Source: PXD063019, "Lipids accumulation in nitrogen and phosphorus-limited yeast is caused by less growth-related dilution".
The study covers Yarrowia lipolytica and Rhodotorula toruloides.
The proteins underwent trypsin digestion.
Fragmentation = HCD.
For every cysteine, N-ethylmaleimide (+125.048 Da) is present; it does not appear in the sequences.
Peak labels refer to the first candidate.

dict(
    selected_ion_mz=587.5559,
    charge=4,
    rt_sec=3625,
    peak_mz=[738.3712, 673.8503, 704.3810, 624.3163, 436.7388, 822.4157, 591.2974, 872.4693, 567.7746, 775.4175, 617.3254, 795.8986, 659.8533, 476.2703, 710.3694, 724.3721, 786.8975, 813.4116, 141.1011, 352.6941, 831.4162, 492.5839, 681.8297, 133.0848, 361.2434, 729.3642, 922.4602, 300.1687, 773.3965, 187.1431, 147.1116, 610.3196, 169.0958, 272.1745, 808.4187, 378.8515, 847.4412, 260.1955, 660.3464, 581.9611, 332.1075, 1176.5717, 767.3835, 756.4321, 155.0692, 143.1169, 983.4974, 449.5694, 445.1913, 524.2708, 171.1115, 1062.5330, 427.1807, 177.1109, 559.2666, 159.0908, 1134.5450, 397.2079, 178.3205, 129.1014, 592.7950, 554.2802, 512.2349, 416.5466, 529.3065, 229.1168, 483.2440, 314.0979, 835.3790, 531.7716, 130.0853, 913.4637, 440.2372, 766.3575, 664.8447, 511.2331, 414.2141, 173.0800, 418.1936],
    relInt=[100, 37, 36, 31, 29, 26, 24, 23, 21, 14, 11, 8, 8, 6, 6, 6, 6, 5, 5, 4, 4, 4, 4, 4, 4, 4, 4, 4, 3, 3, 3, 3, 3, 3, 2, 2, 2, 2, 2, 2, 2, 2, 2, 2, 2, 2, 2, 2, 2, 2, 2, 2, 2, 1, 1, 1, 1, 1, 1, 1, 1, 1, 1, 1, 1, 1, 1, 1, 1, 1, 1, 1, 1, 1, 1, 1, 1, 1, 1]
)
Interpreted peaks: {"y1-H2O": 129.1014, "y1-NH3": 130.0853, "int(PA-CO)": 141.1011, "y1": 147.1116, "Imm-W": 159.0908, "int(PA)": 169.0958, "int(DL)": 229.1168, "y2": 260.1955, "a2": 272.1745, "b2": 300.1687, "int(DDT-H2O)": 314.0979, "int(DDT)": 332.1075, "y6(2+)": 352.6941, "y3": 361.2434, "b9(3+)": 378.8515, "int(VEPA)": 397.2079, "b3": 414.2141, "b10(3+)": 416.5466, "y8(2+)": 436.7388, "int(LDDT)": 445.1913, "b11(3+)": 449.5694, "y4": 476.2703, "b12(3+)": 492.5839, "int(PALDD)": 512.2349, "int(PDLVE)": 554.2802, "b9-NH3(2+)": 559.2666, "b9(2+)": 567.7746, "y5": 591.2974, "b10(2+)": 624.3163, "y12(2+)": 664.8447, "b11(2+)": 673.8503, "y6": 704.3810, "b12-H2O(2+)": 729.3642, "b12(2+)": 738.3712, "b6": 766.3575, "y7": 775.4175, "b13(2+)": 786.8975, "b14-H2O(2+)": 813.4116, "b14(2+)": 822.4157, "y8": 872.4693, "b7": 922.4602, "y9-H2O": 983.4974, "b9": 1134.5450}
Peptide candidates:
* LWNSQHRPDLVEPALDDTLK: 99%
Formula: C104H163N29O33 | Monoisotopic mass: 2346.1968 Da | Bond coverage: 16 of 19 | Stretches of unproven order: L1-W2, S4-H6